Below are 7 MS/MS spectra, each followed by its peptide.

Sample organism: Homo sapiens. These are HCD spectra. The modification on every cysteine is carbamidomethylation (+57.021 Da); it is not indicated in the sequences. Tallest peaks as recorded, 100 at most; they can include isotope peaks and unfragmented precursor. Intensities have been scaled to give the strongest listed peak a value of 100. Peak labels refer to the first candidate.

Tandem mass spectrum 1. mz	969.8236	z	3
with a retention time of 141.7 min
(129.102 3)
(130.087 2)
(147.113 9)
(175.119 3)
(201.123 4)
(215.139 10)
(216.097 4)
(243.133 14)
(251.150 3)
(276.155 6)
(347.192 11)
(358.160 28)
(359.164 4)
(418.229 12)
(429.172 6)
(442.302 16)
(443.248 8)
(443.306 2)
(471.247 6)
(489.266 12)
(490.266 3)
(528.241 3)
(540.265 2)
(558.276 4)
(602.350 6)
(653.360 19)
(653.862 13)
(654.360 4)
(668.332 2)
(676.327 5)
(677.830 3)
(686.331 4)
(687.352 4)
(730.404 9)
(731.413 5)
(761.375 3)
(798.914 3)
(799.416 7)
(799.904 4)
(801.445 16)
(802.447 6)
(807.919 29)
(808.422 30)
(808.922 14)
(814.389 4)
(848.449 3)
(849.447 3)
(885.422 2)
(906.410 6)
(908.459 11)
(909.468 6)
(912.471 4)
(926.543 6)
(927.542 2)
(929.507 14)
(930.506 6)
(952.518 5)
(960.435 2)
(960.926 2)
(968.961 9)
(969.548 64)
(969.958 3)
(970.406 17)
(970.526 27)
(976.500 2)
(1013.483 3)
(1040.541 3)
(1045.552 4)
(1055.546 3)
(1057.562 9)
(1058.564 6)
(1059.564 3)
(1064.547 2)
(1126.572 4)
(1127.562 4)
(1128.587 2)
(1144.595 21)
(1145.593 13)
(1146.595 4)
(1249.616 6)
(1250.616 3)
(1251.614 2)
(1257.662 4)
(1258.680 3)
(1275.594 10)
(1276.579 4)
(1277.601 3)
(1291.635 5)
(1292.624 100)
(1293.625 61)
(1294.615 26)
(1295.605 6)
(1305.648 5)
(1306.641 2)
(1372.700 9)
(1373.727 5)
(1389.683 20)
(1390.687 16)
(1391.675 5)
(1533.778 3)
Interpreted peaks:
m/z 147.113: y1+ +K
m/z 276.155: y2+ +E
m/z 347.192: y3+ +A
m/z 418.229: y4+ +A
m/z 489.266: y5+ +A
m/z 602.350: y6+ +L
m/z 730.404: y7+ +Q
m/z 801.445: y8+ +A
m/z 929.507: y9+ +Q
m/z 1057.562: y10+ +Q
m/z 1144.595: y11+ +S
m/z 1372.700: y13+ +DL
m/z 129.102: y1-H2O+
m/z 130.087: y1-NH3+
m/z 912.471: y9-NH3+
m/z 1040.541: y10-NH3+
m/z 1127.562: y11-NH3+
m/z 798.914: y15-NH3++
m/z 1064.547: y20-H2O++
m/z 1277.601: b12-NH3+
m/z 490.266: y5+ isotope
m/z 731.413: y7+ isotope
m/z 802.447: y8+ isotope
m/z 930.506: y9+ isotope
m/z 1058.564: y10+ isotope
m/z 1059.564: y10+ 2nd isotope
m/z 1145.593: y11+ isotope
m/z 1146.595: y11+ 2nd isotope
Candidates:
- [Acetyl]-ASDAYIVFGEAKIQDLSQQAQLAAAEK	0.90
Modifications: acetylation on the N-terminus
Chemical formula: C128H203N33O44
Bond coverage: 12 of 26
From protein: Nascent polypeptide-associated complex subunit alpha-2 (NACA2, Q9H009)
Location: 116-142

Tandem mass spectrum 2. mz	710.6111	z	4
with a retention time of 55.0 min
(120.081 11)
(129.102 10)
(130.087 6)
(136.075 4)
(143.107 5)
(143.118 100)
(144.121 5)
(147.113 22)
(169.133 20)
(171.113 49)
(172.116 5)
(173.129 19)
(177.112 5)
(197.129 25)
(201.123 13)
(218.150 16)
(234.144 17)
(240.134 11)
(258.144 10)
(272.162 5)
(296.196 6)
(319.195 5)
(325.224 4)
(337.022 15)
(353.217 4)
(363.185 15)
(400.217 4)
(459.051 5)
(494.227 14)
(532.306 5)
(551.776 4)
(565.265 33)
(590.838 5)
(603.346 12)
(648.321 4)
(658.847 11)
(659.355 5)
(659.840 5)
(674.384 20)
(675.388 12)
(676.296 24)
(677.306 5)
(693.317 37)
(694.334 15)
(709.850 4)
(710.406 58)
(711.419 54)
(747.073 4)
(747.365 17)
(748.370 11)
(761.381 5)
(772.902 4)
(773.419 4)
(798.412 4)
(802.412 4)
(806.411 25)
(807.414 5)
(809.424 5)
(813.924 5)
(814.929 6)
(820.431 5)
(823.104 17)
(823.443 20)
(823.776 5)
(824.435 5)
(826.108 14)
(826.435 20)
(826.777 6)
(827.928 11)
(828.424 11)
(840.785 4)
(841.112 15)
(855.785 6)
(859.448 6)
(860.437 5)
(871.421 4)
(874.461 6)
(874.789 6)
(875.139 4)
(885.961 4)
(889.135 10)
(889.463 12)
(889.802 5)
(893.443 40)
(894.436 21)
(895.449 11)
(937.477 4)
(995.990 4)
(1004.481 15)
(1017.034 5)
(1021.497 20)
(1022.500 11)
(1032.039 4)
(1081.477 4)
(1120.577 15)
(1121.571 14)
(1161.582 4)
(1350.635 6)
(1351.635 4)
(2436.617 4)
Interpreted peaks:
m/z 147.113: y1+ +K
m/z 234.144: y2+ +S
m/z 363.185: y3+ +E
m/z 494.227: y4+ +M
m/z 565.265: y5+ +A
m/z 693.317: y6+ +Q
m/z 806.411: y7+ +L
m/z 893.443: y8+ +S
m/z 1021.497: y9+ +Q
m/z 1120.577: y10+ +V
m/z 658.847: y12++ +PV
m/z 802.412: b8+
m/z 860.437: b16++
m/z 129.102: y1-H2O+
m/z 130.087: y1-NH3+
m/z 676.296: y6-NH3+
m/z 1004.481: y9-NH3+
m/z 551.776: y10-H2O++
m/z 296.196: PVV internal
m/z 400.217: SLQA internal
m/z 136.075: immonium Y
m/z 659.355: y12++ isotope
m/z 807.414: y7+ isotope
m/z 1022.500: y9+ isotope
m/z 1121.571: y10+ isotope
Candidates:
- RSQTGSGKTLAYCIPVVQSLQAMESK	0.90
Modifications: only the fixed ones
Chemical formula: C120H203N35O40S2
Bond coverage: 12 of 25
From protein: ATP-dependent DNA helicase DDX31 (DDX31, Q9H8H2)
Location: 274-299

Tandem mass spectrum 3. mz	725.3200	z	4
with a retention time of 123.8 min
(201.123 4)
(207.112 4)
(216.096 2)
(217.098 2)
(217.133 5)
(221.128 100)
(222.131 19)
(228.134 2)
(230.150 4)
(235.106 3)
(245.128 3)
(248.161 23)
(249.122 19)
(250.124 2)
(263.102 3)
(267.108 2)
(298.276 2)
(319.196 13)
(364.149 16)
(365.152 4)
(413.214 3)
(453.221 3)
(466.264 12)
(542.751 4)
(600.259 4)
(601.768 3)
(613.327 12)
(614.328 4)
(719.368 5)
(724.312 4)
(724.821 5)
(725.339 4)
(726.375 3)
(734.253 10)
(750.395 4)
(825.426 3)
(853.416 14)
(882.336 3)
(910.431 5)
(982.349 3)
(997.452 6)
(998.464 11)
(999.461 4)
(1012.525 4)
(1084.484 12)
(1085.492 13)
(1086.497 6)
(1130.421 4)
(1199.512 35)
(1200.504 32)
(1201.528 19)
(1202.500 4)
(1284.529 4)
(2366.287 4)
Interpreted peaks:
m/z 248.161: y2+ +TK
m/z 319.196: y3+ +A
m/z 466.264: y4+ +F
m/z 613.327: y5+ +F
m/z 750.395: y6+ +H
m/z 910.431: y7+ +C
m/z 997.452: y8+ +S
m/z 1084.484: y9+ +S
m/z 542.751: y9++
m/z 1199.512: y10+ +D
m/z 600.259: y10++
m/z 230.150: y2-H2O+
m/z 364.149: TFD internal
m/z 365.152: TFD internal isotope
m/z 614.328: y5+ isotope
m/z 1085.492: y9+ isotope
m/z 1086.497: y9+ 2nd isotope
Candidates:
- [Carbamyl]-GEFEKVCSNDNKTFDSSCHFFATK	0.90
Modifications: carbamylation on the N-terminus
Chemical formula: C124H180N34O43S2
Bond coverage: 9 of 23
From protein: SPARC (SPARC, P09486)
Location: 106-129

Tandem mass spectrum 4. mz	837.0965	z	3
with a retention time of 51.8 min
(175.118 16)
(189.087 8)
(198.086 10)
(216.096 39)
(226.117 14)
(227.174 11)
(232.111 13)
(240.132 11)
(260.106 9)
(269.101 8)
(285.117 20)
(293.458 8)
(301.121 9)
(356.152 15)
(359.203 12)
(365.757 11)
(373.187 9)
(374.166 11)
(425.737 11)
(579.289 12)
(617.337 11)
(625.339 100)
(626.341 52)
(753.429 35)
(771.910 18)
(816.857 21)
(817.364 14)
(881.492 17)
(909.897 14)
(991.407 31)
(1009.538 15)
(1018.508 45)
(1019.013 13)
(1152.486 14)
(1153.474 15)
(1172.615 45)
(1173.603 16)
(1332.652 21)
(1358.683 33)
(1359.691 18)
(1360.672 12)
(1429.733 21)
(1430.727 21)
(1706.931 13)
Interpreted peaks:
m/z 175.118: y1+ +R
m/z 625.339: y6+
m/z 753.429: y7+ +K
m/z 881.492: y8+ +Q
m/z 1172.615: y10+ +YQ
m/z 1358.683: y11+ +W
m/z 1429.733: y12+ +A
m/z 771.910: y13++ +L
m/z 374.166: ASQS internal
m/z 626.341: y6+ isotope
m/z 1359.691: y11+ isotope
m/z 1430.727: y12+ isotope
Candidates:
- RASQSVSSYLAWYQQKPGQAPR selected as M+1	0.90
Modifications: none
Chemical formula: C111H170N34O33
Bond coverage: 8 of 21

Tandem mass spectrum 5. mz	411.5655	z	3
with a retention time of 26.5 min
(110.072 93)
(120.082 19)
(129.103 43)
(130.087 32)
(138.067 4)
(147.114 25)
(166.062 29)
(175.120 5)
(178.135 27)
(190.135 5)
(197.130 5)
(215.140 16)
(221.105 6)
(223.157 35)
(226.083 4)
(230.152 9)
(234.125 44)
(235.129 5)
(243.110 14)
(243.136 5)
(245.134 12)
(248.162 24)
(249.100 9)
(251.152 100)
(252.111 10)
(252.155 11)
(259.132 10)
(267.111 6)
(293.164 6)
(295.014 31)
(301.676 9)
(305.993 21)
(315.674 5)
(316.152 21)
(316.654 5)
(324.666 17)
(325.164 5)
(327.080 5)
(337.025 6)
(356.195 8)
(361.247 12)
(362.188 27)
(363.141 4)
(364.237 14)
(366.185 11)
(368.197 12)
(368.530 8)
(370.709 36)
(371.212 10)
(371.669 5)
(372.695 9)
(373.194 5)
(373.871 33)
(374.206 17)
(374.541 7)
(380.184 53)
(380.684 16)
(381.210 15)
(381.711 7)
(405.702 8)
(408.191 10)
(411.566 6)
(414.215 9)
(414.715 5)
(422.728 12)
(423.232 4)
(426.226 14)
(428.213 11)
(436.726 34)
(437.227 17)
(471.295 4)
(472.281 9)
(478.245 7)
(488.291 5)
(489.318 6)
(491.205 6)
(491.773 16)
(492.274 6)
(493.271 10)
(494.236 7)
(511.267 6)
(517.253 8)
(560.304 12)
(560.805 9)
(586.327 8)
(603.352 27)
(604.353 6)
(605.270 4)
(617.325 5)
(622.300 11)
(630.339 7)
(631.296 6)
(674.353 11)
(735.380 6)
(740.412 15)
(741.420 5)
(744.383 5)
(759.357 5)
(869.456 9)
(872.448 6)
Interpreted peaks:
m/z 147.114: y1+ +K
m/z 248.162: y2+ +T
m/z 361.247: y3+ +L
m/z 603.352: y5+ +NQ
m/z 740.412: y6+ +H
m/z 370.709: y6++
m/z 869.456: y7+ +E
m/z 491.773: y8++ +L
m/z 560.304: y9++ +H
m/z 373.871: y9+++
m/z 251.152: b2+ +LH
m/z 364.237: b3+ +L
m/z 630.339: b5+ +EH
m/z 315.674: b5++
m/z 744.383: b6+ +N
m/z 372.695: b6++
m/z 872.448: b7+ +Q
m/z 436.726: b7++
m/z 493.271: b8++ +L
m/z 129.103: y1-H2O+
m/z 130.087: y1-NH3+
m/z 230.152: y2-H2O+
m/z 471.295: y4-H2O+
m/z 472.281: y4-NH3+
m/z 586.327: y5-NH3+
m/z 426.226: y7-H2O++
m/z 428.213: b7-NH3++
m/z 223.157: a2+
m/z 411.566: p+++
m/z 197.130: LT-H2O internal
m/z 215.140: LT internal
m/z 243.110: NQ internal
m/z 243.136: LE internal
m/z 249.100: EH-H2O internal
m/z 252.111: HN internal
m/z 267.111: EH internal
m/z 356.195: NQL internal
m/z 494.236: LEHN internal
m/z 517.253: HLEH internal
m/z 110.072: immonium H
m/z 252.155: b2+ isotope
m/z 371.212: y6++ isotope
m/z 373.194: b6++ isotope
m/z 374.206: y9+++ isotope
m/z 374.541: y9+++ 2nd isotope
m/z 437.227: b7++ isotope
m/z 492.274: y8++ isotope
m/z 560.805: y9++ isotope
m/z 604.353: y5+ isotope
m/z 741.420: y6+ isotope
Candidates:
- LHLEHNQLTK	0.99
Modifications: none
Chemical formula: C54H89N17O16
Bond coverage: 9 of 9
From protein: Leucine-rich repeat transmembrane neuronal protein 2 (LRRTM2, O43300)
Location: 210-219

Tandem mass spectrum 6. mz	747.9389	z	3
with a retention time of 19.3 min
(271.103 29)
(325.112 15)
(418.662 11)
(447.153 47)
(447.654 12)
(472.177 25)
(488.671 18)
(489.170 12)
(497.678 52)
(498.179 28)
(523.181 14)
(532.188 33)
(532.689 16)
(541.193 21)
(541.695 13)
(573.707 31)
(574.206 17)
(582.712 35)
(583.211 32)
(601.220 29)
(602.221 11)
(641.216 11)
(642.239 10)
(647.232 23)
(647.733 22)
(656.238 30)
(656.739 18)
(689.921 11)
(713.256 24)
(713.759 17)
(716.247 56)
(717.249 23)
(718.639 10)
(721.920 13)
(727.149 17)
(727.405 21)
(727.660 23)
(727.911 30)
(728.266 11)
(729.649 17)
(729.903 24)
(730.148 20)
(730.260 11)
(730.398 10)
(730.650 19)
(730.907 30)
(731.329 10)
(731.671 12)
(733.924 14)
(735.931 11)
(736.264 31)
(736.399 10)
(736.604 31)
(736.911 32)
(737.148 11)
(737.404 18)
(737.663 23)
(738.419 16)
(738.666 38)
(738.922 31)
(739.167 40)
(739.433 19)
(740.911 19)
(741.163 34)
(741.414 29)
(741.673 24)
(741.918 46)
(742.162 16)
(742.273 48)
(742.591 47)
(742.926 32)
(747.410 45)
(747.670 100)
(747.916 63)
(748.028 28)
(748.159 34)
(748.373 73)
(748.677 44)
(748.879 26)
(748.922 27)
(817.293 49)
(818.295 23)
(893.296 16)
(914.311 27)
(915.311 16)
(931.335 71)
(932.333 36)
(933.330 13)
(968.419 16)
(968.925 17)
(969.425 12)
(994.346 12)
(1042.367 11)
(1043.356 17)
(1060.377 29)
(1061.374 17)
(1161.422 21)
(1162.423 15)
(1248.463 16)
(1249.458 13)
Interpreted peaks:
m/z 271.103: y2+ +HD
m/z 472.177: y4+ +SN
m/z 601.220: y5+ +E
m/z 716.247: y6+ +D
m/z 817.293: y7+ +T
m/z 931.335: y8+ +N
m/z 1060.377: y9+ +E
m/z 1161.422: y10+ +T
m/z 1248.463: y11+ +S
m/z 641.216: b5+
m/z 893.296: b7+ +HD
m/z 447.153: b7++
m/z 994.346: b8+ +T
m/z 497.678: b8++
m/z 541.193: b9++ +S
m/z 656.238: b11++ +TE
m/z 713.256: b12++ +N
m/z 914.311: y8-NH3+
m/z 1042.367: y9-H2O+
m/z 1043.356: y9-NH3+
m/z 488.671: b8-H2O++
m/z 532.188: b9-H2O++
m/z 582.712: b10-H2O++
m/z 647.232: b11-H2O++
m/z 447.654: b7++ isotope
m/z 489.170: b8-H2O++ isotope
m/z 498.179: b8++ isotope
m/z 532.689: b9-H2O++ isotope
m/z 541.695: b9++ isotope
m/z 583.211: b10-H2O++ isotope
m/z 602.221: y5+ isotope
m/z 647.733: b11-H2O++ isotope
m/z 656.739: b11++ isotope
m/z 713.759: b12++ isotope
m/z 717.249: y6+ isotope
m/z 818.295: y7+ isotope
m/z 915.311: y8-NH3+ isotope
m/z 932.333: y8+ isotope
m/z 933.330: y8+ 2nd isotope
m/z 1061.374: y9+ isotope
m/z 1162.423: y10+ isotope
m/z 1249.458: y11+ isotope
Candidates:
- [Carbamyl]-DTHEDHDTSTENTDESNHD	0.99
Modifications: carbamylation on the N-terminus
Chemical formula: C84H120N28O45
Bond coverage: 11 of 18
From protein: Ran-specific GTPase-activating protein (RANBP1, P43487)
Location: 6-24

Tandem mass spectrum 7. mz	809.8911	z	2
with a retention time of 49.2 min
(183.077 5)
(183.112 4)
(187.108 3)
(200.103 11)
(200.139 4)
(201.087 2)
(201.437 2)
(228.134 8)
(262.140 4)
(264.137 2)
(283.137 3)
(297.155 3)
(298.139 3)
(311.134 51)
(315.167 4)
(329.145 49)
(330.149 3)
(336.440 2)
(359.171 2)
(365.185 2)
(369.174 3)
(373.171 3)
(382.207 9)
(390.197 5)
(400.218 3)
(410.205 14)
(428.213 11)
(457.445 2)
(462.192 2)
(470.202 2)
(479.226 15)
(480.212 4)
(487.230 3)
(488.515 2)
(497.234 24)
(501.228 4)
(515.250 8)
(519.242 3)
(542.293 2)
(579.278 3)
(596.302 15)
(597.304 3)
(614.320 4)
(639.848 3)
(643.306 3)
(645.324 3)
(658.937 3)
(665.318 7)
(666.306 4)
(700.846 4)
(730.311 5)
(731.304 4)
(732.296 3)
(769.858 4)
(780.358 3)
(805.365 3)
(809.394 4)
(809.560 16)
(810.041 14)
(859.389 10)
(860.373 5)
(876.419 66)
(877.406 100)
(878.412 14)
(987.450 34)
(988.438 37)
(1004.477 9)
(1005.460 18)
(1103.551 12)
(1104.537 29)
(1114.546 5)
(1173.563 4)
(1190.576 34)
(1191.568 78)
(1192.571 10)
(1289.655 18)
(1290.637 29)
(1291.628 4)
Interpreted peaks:
m/z 262.140: y2+ +DK
m/z 390.197: y3+ +Q
m/z 519.242: y4+ +Q[Deamidated]
m/z 666.306: y5+ +F
m/z 780.358: y6+ +N
m/z 877.406: y7+ +P
m/z 1005.460: y8+ +Q
m/z 1104.537: y9+ +V
m/z 1191.568: y10+ +S
m/z 1290.637: y11+ +V
m/z 201.087: b2+ +EA
m/z 329.145: b3+ +Q
m/z 428.213: b4+ +V
m/z 515.250: b5+ +S
m/z 614.320: b6+ +V
m/z 373.171: y3-NH3+
m/z 501.228: y4-H2O+
m/z 859.389: y7-H2O+
m/z 860.373: y7-NH3+
m/z 987.450: y8-H2O+
m/z 988.438: y8-NH3+
m/z 1173.563: y10-H2O+
m/z 700.846: y12-H2O++
m/z 183.077: b2-H2O+
m/z 311.134: b3-H2O+
m/z 410.205: b4-H2O+
m/z 497.234: b5-H2O+
m/z 596.302: b6-H2O+
m/z 400.218: a4+
m/z 187.108: VS internal
m/z 200.103: AQ internal
m/z 200.139: QV-CO internal
m/z 228.134: QV internal
m/z 297.155: QVS-H2O internal
m/z 315.167: QVS internal
m/z 359.171: PNF internal
m/z 487.230: QPNF internal
m/z 731.304: PNFQ[Deamidated]QD internal
m/z 330.149: b3+ isotope
m/z 597.304: b6-H2O+ isotope
m/z 878.412: y7+ isotope
m/z 1192.571: y10+ isotope
Candidates:
- EAQVSVQPNFQ[Deamidated]QDK	0.95
Modifications: deamidation on Q11
Chemical formula: C69H107N19O26
Bond coverage: 11 of 13
From protein: Prostaglandin-H2 D-isomerase (PTGDS, P41222)
Location: 25-38